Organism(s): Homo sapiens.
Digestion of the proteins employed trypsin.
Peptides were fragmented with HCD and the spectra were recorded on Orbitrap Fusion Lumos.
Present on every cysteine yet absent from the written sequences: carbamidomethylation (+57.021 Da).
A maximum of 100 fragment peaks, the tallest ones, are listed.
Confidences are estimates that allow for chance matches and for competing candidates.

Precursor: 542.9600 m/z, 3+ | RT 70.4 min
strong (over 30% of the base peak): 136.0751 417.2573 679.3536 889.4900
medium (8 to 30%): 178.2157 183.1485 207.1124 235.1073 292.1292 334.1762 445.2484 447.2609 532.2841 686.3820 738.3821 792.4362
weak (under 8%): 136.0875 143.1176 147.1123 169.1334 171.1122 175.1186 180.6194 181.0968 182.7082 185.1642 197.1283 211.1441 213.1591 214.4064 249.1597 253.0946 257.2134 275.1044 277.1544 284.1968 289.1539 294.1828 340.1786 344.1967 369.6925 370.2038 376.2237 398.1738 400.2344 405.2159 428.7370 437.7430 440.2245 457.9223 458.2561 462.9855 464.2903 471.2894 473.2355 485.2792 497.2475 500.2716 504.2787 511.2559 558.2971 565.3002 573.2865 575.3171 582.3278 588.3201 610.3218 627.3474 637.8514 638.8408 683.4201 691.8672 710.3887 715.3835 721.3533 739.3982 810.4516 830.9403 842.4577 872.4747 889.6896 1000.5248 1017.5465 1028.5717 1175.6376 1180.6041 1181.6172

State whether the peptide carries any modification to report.
Yes, the peptide has a diglycine remnant of ubiquitin on K11.

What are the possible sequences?
YAVLYQPLFDK(gg)R
Certainty: 99%

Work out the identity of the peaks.
175.1186 y1 | 417.2573 y2 | 532.2841 y3 | 679.3536 y4 | 340.1786 y4²⁺ | 792.4362 y5 | 889.4900 y6 | 445.2484 y6²⁺ | 1017.5465 y7 | 1180.6041 y8 | 235.1073 b2 | 334.1762 b3 | 447.2609 b4 | 610.3218 b5 | 738.3821 b6 | 400.2344 y2-NH3 | 1000.5248 y7-NH3 | 500.2716 y7-H2O²⁺ | 638.8408 y9-NH3²⁺ | 721.3533 b6-NH3 | 207.1124 a2 | 582.3278 a5 | 710.3887 a6 | 143.1176 int(AV-CO) | 171.1122 int(AV) | 183.1485 int(PL-CO) | 185.1642 int(VL-CO) | 211.1441 int(PL) | 213.1591 int(VL) | 249.1597 int(LY-CO) | 277.1544 int(LY) | 284.1968 int(AVL) | 292.1292 int(YQ) | 376.2237 int(VLY) | 405.2159 int(LYQ) | 504.2787 int(VLYQ) | 136.0751 immonium Y | 1181.6172 y8+i

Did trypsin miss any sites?
Zero.

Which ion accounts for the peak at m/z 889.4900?
That peak, m/z 889.4900, is y6: the last 6 residues (PLFDKR), charge 1+.